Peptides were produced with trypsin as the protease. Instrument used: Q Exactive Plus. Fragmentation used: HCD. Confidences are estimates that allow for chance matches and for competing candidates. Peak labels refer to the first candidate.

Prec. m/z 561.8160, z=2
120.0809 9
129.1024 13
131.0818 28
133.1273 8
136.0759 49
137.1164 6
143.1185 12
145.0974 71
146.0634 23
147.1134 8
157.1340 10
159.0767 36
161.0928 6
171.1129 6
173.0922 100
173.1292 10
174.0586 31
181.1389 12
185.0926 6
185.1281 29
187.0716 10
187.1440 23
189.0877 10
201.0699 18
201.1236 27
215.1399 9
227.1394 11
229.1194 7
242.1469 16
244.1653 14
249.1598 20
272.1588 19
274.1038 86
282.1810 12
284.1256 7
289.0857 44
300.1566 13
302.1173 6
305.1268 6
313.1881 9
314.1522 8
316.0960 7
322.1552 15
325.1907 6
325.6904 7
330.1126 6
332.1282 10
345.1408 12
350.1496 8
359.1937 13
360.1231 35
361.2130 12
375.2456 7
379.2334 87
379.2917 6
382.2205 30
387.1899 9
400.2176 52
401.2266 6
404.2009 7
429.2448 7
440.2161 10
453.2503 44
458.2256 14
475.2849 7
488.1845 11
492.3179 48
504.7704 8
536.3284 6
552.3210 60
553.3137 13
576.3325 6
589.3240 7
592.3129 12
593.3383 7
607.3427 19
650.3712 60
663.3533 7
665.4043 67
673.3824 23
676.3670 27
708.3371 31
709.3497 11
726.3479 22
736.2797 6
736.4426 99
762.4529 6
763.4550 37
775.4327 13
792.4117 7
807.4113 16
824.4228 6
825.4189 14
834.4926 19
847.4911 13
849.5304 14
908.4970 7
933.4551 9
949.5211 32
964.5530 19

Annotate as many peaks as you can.
- 131.0818: a2
- 159.0767: b2
- 181.1389: y1
- 274.1038: b3
- 300.1566: internal-ADI
- 325.1907: y3
- 359.1937: a4
- 387.1899: b4
- 440.2161: b5-H2O
- 453.2503: y5
- 458.2256: b5
- 552.3210: y6
- 665.4043: y7
- 736.4426: y8
- 849.5304: y9
- 964.5530: y10

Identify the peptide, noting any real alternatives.
- SADIALVAGGSR(+6.02)	99%

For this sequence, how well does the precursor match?
m/z (calc) = 561.8141; error = +3.4 ppm.